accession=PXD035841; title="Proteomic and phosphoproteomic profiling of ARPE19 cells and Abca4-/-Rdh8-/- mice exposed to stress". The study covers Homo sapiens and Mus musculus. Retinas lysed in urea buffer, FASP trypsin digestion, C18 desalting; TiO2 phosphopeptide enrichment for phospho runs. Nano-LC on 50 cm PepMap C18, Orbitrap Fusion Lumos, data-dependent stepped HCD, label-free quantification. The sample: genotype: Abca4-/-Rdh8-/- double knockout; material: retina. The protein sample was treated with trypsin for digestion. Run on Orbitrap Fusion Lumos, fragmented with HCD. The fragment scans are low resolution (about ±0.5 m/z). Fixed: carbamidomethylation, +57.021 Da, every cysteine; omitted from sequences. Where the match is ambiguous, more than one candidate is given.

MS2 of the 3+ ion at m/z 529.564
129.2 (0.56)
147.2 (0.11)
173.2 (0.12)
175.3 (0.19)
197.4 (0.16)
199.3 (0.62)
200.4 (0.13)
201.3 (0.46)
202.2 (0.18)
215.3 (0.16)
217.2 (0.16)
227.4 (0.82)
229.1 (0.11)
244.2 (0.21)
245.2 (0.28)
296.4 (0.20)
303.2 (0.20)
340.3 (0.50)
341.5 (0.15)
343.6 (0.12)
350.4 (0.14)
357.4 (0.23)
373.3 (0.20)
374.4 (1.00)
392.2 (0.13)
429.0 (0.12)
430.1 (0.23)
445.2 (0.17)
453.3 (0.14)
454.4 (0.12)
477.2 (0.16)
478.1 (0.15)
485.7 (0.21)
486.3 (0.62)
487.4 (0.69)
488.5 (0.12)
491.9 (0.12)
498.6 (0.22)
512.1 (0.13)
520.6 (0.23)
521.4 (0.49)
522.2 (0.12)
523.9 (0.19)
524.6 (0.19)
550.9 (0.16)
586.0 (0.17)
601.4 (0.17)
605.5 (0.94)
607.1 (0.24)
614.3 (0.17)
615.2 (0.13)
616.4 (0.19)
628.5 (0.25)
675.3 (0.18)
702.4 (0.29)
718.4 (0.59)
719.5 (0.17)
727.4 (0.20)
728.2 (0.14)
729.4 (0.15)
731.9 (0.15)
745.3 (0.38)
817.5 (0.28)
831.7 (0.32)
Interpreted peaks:
175.3 → y1
303.2 → y2
374.4 → y3
487.4 → y4
616.4 → y5
245.2 → b2
628.5 → b5
727.4 → b6
429.0 → b7++
486.3 → b8++
550.9 → b9++
217.2 → a2
523.9 → p-H2O+++
488.5 → y4 13C
Interpretation: DEMHDVEDELAQR (high)
Chemical formula: C63H99N19O27S
Calculated mass: 1585.6678 Da
Share of listed intensity explained: 26%
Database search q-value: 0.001
Taxon: Mus musculus
Observed mass: 1585.670 Da